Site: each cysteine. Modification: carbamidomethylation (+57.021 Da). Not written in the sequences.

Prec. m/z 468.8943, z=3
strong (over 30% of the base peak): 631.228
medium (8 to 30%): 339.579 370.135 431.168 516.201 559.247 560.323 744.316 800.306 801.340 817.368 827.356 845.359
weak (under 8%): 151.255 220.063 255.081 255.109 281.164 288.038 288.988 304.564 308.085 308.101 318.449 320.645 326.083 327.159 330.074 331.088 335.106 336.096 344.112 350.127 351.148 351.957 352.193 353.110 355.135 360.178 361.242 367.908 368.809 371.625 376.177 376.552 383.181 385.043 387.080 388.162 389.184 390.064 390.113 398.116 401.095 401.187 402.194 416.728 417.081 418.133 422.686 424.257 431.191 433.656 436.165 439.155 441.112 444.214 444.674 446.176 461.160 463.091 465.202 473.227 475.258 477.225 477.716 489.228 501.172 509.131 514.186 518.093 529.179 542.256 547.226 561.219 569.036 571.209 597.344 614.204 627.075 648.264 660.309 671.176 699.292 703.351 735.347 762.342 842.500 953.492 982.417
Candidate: DDREDITHLYK, probable
Modifications: none
Chemical formula: C60H93N17O22
Precursor error: -5.0 ppm
Bonds covered: 5 of 10
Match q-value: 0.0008
Measured neutral mass: 1403.661 Da
Stretches of unproven order: D1-E4, L9-K11
Peak annotations:
mz,ion
560.323,y4
516.201,b4
631.228,b5
744.316,b6
845.359,b7
982.417,b8
370.135,b3-NH3
614.204,b5-NH3
827.356,b7-H2O
817.368,a7
352.193,int. ITH

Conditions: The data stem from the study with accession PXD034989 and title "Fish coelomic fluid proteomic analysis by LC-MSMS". Proteolysis was carried out with trypsin. Recorded on timsTOF Pro.